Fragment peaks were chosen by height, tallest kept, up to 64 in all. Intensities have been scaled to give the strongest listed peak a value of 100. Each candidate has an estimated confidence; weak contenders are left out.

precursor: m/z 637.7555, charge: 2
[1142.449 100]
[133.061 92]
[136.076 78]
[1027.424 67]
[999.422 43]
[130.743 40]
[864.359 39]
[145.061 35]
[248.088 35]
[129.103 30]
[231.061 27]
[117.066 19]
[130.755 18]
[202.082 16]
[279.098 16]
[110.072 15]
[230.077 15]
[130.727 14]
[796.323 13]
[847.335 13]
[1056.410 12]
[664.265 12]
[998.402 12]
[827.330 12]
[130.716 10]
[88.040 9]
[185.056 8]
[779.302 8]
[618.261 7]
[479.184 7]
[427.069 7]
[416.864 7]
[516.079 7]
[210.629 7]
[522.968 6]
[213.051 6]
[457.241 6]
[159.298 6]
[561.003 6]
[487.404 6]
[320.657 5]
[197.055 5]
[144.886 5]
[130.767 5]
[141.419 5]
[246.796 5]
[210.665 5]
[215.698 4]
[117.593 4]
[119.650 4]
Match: SGGNYRDNYDN, probability 99%
Mods: none
Elemental formula: C51H71N17O22
Monoisotopic mass: 1273.4960 Da
Protein match: RNA-binding protein 3 (RBM3, P98179)
Position in protein: 147-157
Neutral mass: 1273.496 Da
Stretches of unproven order: S1-G2, N4-Y5, R6-N8
Ion assignments: {"Imm-D": 88.040, "a2": 117.066, "y1": 133.061, "Imm-Y": 136.076, "b2": 145.061, "b3": 202.082, "y2-H2O": 230.077, "y2-NH3": 231.061, "y2": 248.088, "YD internal": 279.098, "b5": 479.184, "b6-NH3": 618.261, "y6-NH3": 779.302, "y6": 796.323, "b8-NH3": 847.335, "b8": 864.359, "b9": 1027.424, "y8-NH3": 1056.410, "b10": 1142.449}

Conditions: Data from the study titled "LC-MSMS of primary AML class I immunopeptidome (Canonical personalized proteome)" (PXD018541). Sample from Homo sapiens. Conditions of this sample: material: leukemic blasts; clinical group: acute myeloid leukemia; extract: MHC class I peptides. No protease was added before measurement. Instrument = Q Exactive HF.